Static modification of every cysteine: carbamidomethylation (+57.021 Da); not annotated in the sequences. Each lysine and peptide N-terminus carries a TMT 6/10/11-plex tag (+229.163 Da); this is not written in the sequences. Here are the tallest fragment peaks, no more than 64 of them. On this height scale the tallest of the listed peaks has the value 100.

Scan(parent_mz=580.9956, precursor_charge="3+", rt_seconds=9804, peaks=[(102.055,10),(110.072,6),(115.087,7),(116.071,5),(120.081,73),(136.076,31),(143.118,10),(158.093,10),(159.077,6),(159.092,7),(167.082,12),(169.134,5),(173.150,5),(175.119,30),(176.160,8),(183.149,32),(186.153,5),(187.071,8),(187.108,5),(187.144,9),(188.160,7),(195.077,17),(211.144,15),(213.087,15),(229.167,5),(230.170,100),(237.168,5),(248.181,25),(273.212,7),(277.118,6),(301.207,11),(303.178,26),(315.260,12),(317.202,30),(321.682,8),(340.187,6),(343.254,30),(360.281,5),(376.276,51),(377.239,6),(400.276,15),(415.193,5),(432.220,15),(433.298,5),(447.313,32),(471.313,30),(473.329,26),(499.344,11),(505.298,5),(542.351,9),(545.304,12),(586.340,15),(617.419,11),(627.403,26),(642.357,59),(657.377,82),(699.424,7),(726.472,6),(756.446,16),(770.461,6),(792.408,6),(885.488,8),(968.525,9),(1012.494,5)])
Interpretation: IQADVETLPLEGAR
Confidence in the match: firm, 99%
Could also be: none found
Modified residues: only the fixed ones | Formula: C73[13C]4H130N19[15N]O25 | Calculated mass: 1739.9621 Da | Mass error: +1.7 ppm | Intensity explained: 44% | Backbone bonds with an ion: 11 of 13 | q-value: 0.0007 | Order taken from the database: T7-L8, G12-A13
Matched peaks: 102.055 -> Imm-E, 158.093 -> y1-NH3+, 175.119 -> y1+, 230.170 -> whole tag, 303.178 -> y3+, 315.260 -> a1+, 321.682 -> y6++, 340.187 -> PLE internal, 343.254 -> b1+, 415.193 -> y4-NH3+, 432.220 -> y4+, 471.313 -> b2+, 542.351 -> b3+, 545.304 -> y5+, 642.357 -> y6+, 657.377 -> b4+, 756.446 -> b5+, 885.488 -> b6+, 968.525 -> b7-H2O+

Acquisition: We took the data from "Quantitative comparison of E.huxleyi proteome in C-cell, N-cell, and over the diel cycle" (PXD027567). The origin of the sample is Emiliania huxleyi. Proteolysis: trypsin. Fragment spectra were generated by HCD and measured on Q Exactive HF.